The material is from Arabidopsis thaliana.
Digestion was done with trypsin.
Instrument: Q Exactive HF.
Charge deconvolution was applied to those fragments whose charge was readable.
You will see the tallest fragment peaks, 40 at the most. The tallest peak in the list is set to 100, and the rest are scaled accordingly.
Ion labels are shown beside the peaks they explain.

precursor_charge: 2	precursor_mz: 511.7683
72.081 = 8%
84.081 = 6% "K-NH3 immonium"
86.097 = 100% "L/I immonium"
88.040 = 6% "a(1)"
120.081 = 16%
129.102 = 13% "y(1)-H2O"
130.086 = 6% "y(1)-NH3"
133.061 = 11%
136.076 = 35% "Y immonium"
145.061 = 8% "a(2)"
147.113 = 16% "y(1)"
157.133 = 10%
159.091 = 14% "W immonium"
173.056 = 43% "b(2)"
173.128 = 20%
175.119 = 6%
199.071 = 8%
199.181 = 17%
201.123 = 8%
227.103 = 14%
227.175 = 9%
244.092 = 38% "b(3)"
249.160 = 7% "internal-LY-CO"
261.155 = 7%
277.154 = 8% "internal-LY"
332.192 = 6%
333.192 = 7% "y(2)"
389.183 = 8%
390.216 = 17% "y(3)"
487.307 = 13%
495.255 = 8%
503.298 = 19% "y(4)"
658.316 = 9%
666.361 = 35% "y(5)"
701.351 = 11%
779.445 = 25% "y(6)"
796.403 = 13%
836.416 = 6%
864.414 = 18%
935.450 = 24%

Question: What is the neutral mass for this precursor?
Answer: A neutral mass of 1021.522 Da follows from (m/z − 1.00728) × 2.

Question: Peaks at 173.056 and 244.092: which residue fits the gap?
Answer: A gap of 71.036 fits alanine (A), residue mass 71.037.

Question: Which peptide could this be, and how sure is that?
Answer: DGALYLGWK (very high)

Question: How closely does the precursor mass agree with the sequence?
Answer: With a calculated m/z of 511.7689, the error comes to -1.2 ppm.

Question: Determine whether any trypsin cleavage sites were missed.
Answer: Missed cleavages: none.

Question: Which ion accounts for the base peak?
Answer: The annotation at m/z 86.097 is L/I immonium, which stands for the immonium ion of leucine or isoleucine.